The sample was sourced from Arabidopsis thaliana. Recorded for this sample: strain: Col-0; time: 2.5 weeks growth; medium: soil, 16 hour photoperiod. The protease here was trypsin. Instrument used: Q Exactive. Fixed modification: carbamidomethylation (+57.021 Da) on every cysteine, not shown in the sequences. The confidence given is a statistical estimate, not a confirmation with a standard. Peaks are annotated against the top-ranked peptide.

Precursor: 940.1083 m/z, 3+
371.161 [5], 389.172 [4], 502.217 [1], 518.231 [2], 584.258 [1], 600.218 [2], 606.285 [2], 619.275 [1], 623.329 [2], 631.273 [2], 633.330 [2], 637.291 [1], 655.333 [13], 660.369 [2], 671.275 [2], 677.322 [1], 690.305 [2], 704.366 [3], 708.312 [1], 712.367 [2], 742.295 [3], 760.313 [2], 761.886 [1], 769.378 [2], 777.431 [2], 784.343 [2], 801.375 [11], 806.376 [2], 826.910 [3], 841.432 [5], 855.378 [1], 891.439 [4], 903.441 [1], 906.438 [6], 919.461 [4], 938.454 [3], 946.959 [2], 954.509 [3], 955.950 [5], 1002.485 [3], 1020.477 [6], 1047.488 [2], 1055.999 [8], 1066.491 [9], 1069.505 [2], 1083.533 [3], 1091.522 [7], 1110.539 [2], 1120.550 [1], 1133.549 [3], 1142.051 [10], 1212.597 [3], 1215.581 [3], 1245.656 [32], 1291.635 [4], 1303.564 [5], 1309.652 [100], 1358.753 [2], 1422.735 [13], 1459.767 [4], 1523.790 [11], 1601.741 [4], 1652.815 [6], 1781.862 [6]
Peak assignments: 633.330 (y5); 704.366 (y6 +A); 841.432 (y7 +H); 954.509 (y8 +L); 1083.533 (y9 +E); 1212.597 (y10 +E); 1309.652 (y11 +P); 655.333 (y11(2+)); 1422.735 (y12 +L); 1523.790 (y13 +T); 1652.815 (y14 +E); 826.910 (y14(2+)); 1781.862 (y15 +E); 891.439 (y15(2+)); 955.950 (y16(2+) +E); 1020.477 (y17(2+) +E); 1055.999 (y18(2+) +A); 1091.522 (y19(2+) +A); 1142.051 (y20(2+) +T); 1215.581 (y21(2+) +F); 389.172 (b4); 637.291 (b6 +FT); 708.312 (b7 +A); 777.431 (y7-CH4SO); 1245.656 (y11-CH4SO); 1291.635 (y11-H2O); 623.329 (y11-CH4SO(2+)); 946.959 (y16-H2O(2+)); 1047.488 (y18-NH3(2+)); 371.161 (b4-H2O); 518.231 (b5-H2O); 619.275 (b6-H2O); 690.305 (b7-H2O)
Putative IDs:
  SDVSFTAAEEEETLPEELHAELM[Oxidation]PK | very high
Mods: oxidation on M23
Monoisotopic mass: 2817.2902 Da
Matched intensity: 76%
Bond coverage: 17 of 24
Source protein: Dehydrodolichyl diphosphate synthase 2 (At5g58770, Q56Y11)
Protein positions: 55-79
Stretches of unproven order: S1-S4, E21-K25